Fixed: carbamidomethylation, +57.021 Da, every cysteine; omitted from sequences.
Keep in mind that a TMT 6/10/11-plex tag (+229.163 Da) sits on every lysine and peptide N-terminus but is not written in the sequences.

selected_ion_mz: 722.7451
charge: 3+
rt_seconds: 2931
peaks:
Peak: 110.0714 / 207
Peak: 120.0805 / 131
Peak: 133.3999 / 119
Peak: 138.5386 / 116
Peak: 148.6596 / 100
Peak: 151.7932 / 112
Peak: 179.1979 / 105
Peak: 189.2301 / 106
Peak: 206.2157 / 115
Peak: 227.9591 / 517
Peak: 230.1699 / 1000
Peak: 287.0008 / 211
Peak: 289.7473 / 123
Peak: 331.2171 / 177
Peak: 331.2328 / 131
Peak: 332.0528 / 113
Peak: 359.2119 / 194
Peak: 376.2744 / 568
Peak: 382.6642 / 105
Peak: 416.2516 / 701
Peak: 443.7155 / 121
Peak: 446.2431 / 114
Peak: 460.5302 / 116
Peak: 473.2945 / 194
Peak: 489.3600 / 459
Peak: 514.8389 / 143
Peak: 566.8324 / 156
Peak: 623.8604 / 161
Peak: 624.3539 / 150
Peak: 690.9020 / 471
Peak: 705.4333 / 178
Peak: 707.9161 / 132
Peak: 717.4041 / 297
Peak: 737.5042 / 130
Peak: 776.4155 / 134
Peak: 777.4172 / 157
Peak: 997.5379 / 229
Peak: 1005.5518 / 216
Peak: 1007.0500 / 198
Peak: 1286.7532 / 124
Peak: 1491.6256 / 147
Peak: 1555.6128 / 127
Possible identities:
- EKDITSNNTTDLK (confidence 99%)
Modified residues: only the fixed ones | Elemental formula: C84[13C]12H163N20[15N]3O32 | Cleavages seen: 7 of 12 | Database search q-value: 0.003
Fragment ions:
230.1699 whole tag
416.2516 b3^2
376.2744 y1
489.3600 y2
359.2119 b1
705.4333 y4
331.2171 a1
623.8604 b7^2
566.8324 b6^2

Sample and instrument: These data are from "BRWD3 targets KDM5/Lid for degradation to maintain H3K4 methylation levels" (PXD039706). Species sampled: Drosophila melanogaster. Recorded for this sample: material: embryos; time: 18-24 h after egg laying; extract: anti-HA immunoprecipitation; mixed conditions: BRWD3-HA IP and Oregon-R control IP, 3 replicates each. Peptides were generated by digestion with trypsin. The fragmentation method was HCD, and the measurements were made on Orbitrap Fusion.